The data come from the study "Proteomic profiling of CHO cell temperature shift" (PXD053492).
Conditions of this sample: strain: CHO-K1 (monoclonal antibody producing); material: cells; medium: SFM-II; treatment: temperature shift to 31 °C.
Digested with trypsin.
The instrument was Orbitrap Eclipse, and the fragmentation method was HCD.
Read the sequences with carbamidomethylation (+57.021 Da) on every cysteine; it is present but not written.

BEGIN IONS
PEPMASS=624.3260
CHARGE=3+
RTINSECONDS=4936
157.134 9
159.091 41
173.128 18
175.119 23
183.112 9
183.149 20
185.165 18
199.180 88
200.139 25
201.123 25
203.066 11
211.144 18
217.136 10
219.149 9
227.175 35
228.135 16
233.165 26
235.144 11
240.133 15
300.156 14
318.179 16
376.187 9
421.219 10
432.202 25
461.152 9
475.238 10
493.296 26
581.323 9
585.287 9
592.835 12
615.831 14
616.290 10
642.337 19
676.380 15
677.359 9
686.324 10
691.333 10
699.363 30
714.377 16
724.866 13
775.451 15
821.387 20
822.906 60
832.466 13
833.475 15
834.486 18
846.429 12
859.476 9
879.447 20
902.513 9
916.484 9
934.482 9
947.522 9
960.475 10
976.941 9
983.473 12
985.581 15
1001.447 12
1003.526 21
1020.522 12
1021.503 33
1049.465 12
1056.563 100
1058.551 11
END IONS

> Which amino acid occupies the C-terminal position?
R, arginine.

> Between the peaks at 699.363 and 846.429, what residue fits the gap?
Between the peaks lies a gap of 147.066, matching phenylalanine (F), for which the residue mass is 147.068.

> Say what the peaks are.
175.119 [y1 +R] | 432.202 [y3 +PC] | 642.337 [y5 +PL] | 699.363 [y6 +G] | 846.429 [y7 +F] | 1056.563 [y9 +PL] | 592.835 [y10++ +K] | 822.906 [y14++] | 879.447 [y15++ +L] | 227.175 [b2 +IL] | 199.180 [a2] | 318.179 [LFG internal] | 461.152 [SDEE internal]

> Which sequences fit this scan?
ILSDEEKPLFGPLPCR
Certainty: high, 99%

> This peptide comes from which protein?
E3 ubiquitin-protein ligase (Ubr2, A0A9J7EYS2), residues 1373 to 1388.

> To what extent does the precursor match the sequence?
The theoretical m/z is 624.3292, which gives an error of -5.2 ppm.

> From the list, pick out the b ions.
b2.